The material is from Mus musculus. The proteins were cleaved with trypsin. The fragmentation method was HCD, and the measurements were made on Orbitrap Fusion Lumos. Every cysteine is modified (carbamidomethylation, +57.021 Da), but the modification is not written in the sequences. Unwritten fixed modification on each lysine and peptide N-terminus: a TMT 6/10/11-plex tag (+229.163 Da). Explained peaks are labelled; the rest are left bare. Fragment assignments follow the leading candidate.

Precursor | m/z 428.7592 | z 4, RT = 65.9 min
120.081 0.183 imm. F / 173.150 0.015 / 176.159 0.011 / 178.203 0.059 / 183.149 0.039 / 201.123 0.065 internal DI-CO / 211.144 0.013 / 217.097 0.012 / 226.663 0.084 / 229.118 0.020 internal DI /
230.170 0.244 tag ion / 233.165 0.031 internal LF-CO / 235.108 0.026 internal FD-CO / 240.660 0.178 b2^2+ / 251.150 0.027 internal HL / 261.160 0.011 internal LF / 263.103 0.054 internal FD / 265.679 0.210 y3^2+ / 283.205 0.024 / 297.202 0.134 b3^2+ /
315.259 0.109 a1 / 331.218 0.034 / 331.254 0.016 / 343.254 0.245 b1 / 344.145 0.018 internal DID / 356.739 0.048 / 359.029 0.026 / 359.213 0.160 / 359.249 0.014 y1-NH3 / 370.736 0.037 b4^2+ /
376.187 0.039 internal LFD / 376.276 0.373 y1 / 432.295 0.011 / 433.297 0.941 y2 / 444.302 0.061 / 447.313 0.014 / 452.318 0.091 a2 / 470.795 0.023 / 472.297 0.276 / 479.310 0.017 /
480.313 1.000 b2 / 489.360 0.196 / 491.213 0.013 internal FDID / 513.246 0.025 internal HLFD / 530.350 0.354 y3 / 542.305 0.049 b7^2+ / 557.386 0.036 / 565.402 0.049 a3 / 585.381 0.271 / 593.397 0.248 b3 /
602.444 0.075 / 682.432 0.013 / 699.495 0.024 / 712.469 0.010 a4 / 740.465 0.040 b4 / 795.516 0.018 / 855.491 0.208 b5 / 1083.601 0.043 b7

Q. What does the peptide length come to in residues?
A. Number of residues: 11.

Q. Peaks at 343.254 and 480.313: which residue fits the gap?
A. Gap of 137.059 observed, consistent with residue mass 137.059 for histidine (H).

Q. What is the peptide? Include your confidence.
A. IHLFDIDVPGK [99%]

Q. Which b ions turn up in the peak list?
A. b1, b2, b3, b4, b5 and b7.